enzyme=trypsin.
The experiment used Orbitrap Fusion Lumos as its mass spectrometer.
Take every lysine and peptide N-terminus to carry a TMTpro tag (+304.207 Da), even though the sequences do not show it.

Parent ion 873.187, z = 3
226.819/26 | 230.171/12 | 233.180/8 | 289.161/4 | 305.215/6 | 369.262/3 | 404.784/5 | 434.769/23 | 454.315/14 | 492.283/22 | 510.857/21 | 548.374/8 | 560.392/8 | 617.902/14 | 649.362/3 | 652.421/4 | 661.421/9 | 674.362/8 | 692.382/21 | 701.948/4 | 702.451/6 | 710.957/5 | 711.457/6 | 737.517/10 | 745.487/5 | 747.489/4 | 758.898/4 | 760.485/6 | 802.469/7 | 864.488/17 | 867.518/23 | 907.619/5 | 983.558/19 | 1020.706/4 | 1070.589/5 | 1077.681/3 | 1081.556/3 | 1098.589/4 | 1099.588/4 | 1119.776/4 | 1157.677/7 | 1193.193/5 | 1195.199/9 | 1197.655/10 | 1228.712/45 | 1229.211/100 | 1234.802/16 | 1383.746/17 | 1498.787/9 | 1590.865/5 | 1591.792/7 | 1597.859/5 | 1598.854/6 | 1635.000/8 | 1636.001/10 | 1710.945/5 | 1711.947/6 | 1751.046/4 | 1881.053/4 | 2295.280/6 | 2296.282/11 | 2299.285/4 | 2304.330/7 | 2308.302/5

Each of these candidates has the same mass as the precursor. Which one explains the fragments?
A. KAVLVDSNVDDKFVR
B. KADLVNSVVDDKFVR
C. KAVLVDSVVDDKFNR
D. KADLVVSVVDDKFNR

Which one? C, KAVLVDSVVDDKFNR. A count of matched b and y ions gives 18 for A, 4 for B, 27 for C and 18 for D.

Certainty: firm
Fragment annotation: 289.16 (y_2); 434.77 (y_4^2); 983.56 (y_5); 492.28 (y_5^2); 1098.59 (y_6); 1197.66 (y_7); 1383.75 (y_9); 692.38 (y_9^2); 1498.79 (y_10); 1597.86 (y_11); 1710.95 (y_12); 1881.05 (y_14); 737.52 (b_1); 369.26 (b_1^2); 404.78 (b_2^2); 907.62 (b_3); 454.32 (b_3^2); 1020.71 (b_4); 510.86 (b_4^2); 1119.78 (b_5); 560.39 (b_5^2); 1234.80 (b_6); 617.90 (b_6^2); 661.42 (b_7^2); 710.96 (b_8^2); 760.49 (b_9^2); 1635.00 (b_10); 1081.56 (y_6-17); 652.42 (b_7-18^2); 701.95 (b_8-18^2); 867.52 (precursor-17^3); 305.22 (cleaved tag); 702.45 (b_8-18^2 M+1); 711.46 (b_8^2 M+1); 1099.59 (y_6 M+1); 1598.85 (y_11 M+1); 1636.00 (b_10 M+1); 1711.95 (y_12 M+1)